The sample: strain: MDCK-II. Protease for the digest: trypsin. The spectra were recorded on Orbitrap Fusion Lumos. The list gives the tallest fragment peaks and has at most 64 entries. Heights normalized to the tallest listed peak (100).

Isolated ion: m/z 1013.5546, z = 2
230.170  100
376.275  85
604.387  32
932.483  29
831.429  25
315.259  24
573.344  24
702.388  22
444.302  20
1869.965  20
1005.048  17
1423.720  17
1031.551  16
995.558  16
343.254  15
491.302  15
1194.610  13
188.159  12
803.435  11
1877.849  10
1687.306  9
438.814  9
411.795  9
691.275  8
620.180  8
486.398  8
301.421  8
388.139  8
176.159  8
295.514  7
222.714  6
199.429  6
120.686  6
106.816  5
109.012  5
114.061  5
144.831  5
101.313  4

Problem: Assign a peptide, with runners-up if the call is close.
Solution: (+229.16)-LTEEETVYLDLDK(+229.16) (confidence 0.99)

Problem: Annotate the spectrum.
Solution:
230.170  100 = tag ion
376.275  85 = y1
604.387  32 = y3
932.483  29 = b6
831.429  25 = b5
315.259  24 = a1
573.344  24 = b3
702.388  22 = b4
444.302  20 = b2
1869.965  20 = none
1005.048  17 = precursor-NH3(2+)
1423.720  17 = none
1031.551  16 = b7
995.558  16 = y6
343.254  15 = b1
491.302  15 = y2
1194.610  13 = b8
188.159  12 = none
803.435  11 = a5
1877.849  10 = none
1687.306  9 = none
438.814  9 = none
411.795  9 = none
691.275  8 = none
620.180  8 = none
486.398  8 = none
301.421  8 = none
388.139  8 = none
176.159  8 = none
295.514  7 = none
222.714  6 = none
199.429  6 = none
120.686  6 = none
106.816  5 = none
109.012  5 = none
114.061  5 = none
144.831  5 = none
101.313  4 = none

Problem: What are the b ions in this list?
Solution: b1, b2, b3, b4, b5, b6, b7 and b8.

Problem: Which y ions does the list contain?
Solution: y1, y2, y3 and y6.

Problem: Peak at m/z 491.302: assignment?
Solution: The peak at m/z 491.302 is y2: the last 2 residues (DK), charge 1+.